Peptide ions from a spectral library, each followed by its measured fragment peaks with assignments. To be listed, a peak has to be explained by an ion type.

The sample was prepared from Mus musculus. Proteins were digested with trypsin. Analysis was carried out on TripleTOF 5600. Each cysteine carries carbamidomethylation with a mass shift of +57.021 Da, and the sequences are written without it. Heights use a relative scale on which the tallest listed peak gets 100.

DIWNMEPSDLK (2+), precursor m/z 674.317
147.113 12 y1
260.200 12 y2
559.317 100 y5
560.263 21 y9^2+
688.356 33 y6
819.391 29 y7
916.401 8 y8-17
933.430 21 y8
Estimated confidence: almost certain